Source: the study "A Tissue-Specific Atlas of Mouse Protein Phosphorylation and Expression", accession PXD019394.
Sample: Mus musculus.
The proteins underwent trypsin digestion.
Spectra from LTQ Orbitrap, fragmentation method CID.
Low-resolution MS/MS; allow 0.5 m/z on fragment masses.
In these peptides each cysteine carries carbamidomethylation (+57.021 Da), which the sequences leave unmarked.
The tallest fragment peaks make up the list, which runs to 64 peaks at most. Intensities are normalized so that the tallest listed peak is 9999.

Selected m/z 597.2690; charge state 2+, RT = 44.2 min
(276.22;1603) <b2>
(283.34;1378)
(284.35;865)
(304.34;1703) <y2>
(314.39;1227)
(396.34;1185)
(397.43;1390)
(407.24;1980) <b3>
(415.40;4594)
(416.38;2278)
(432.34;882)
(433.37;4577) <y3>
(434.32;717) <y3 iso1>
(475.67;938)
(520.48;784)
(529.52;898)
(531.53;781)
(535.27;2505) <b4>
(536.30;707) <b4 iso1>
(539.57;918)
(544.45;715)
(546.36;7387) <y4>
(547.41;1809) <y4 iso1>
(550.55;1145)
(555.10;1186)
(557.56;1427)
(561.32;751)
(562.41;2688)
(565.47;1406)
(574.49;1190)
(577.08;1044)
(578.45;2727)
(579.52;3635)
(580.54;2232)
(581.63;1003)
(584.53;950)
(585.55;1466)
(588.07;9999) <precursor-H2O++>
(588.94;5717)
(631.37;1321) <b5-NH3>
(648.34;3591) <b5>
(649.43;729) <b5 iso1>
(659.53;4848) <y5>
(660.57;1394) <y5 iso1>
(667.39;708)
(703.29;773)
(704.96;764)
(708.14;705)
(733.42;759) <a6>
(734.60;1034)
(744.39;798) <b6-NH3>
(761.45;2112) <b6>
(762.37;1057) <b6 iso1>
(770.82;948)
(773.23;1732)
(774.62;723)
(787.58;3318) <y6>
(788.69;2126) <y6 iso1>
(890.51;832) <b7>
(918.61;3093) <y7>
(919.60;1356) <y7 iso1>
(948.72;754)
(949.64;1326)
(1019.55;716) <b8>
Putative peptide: CDMQILEER (99%)
Molecular formula: C47H80N14O18S2 | Mass error: +1.5 ppm | Intensity explained: 52% | Bond coverage: 7 of 8 | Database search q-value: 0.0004 | Protein: Protein furry homolog (Fry, E9Q8I9) | Organism: Mus musculus | Precursor neutral mass: 1192.523 Da | Stretches of unproven order: C1-D2